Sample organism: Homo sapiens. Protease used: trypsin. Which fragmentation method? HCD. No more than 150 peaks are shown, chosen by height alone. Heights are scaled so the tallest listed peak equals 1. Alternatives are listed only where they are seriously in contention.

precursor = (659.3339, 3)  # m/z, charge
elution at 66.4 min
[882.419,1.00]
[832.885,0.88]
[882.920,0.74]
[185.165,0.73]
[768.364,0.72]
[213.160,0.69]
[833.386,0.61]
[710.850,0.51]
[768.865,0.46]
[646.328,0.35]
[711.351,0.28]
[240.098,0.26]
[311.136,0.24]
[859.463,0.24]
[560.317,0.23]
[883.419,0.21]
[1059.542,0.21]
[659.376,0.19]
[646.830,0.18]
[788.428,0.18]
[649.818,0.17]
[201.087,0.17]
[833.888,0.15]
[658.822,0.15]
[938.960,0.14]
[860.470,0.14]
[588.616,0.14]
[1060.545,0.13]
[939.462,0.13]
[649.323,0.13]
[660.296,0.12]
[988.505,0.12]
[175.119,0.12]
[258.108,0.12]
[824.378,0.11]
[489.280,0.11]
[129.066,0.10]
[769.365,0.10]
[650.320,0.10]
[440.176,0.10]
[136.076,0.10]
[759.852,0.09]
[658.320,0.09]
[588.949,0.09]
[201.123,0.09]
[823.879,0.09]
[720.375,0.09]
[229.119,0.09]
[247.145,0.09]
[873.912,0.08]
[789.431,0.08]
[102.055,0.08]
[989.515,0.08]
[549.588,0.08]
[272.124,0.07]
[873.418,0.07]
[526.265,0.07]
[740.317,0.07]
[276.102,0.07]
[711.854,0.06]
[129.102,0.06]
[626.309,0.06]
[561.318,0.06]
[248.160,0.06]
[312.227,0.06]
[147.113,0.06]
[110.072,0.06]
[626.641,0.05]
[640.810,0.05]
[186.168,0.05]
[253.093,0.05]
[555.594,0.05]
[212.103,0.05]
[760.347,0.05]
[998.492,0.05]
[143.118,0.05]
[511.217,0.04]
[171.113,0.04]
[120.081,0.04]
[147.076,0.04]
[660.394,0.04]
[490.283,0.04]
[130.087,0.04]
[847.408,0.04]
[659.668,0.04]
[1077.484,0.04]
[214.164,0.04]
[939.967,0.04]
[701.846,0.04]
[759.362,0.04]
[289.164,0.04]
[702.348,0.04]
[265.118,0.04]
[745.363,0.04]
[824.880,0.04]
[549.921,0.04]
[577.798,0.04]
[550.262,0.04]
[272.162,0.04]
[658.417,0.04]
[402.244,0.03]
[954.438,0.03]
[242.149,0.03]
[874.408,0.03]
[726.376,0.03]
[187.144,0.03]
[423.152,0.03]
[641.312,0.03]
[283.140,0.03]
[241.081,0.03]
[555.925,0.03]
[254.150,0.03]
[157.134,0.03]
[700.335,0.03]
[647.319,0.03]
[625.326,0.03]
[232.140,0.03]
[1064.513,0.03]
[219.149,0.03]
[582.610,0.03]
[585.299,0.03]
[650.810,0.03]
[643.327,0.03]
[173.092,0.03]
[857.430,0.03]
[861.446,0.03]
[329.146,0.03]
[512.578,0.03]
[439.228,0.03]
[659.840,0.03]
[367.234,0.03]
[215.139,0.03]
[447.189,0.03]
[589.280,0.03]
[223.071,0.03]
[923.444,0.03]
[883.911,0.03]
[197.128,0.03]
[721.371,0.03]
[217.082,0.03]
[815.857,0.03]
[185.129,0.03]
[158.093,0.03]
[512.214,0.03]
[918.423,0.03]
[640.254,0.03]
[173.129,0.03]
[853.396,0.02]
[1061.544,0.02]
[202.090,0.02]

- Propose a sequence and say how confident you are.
  1. VLVEN[Deamidated]EHRGSQTVSYTR (confidence 0.99)

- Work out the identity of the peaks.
  imm. E = 102.06; imm. H = 110.07; imm. Y = 136.08; y1-NH3 = 158.09; internal-TV-CO = 173.13; y1 = 175.12; a2 = 185.17; a2 isotope = 186.17; internal-TV = 201.12; b2 = 213.16; b2 isotope = 214.16; internal-VE = 229.12; internal-YT = 265.12; b3 = 312.23; y3 = 439.23; y4 = 526.27; y14+++ = 555.59; y14+++ isotope = 555.93; y10++ = 577.80; y15+++ = 588.62; y15+++ isotope = 588.95; y15+++ 2nd isotope = 589.28; y5 = 625.33; y16+++ = 626.31; y16+++ isotope = 626.64; y11++ = 646.33; y11++ isotope = 646.83; y12-H2O++ = 701.85; y12-H2O++ isotope = 702.35; y12++ = 710.85; y12++ isotope = 711.35; y12++ 2nd isotope = 711.85; y6 = 726.38; y13-H2O++ = 759.36; y13-NH3++ = 759.85; y13-NH3++ isotope = 760.35; y13++ = 768.36; y13++ isotope = 768.87; y13++ 2nd isotope = 769.37; y14-H2O++ = 823.88; y14-NH3++ = 824.38; y14-NH3++ isotope = 824.88; y14++ = 832.89; y14++ isotope = 833.39; y14++ 2nd isotope = 833.89; y15-H2O++ = 873.42; y15-H2O++ isotope = 873.91; y15-H2O++ 2nd isotope = 874.41; y15++ = 882.42; y15++ isotope = 882.92; y15++ 2nd isotope = 883.42; y16++ = 938.96; y16++ isotope = 939.46; y16++ 2nd isotope = 939.97; y9 = 998.49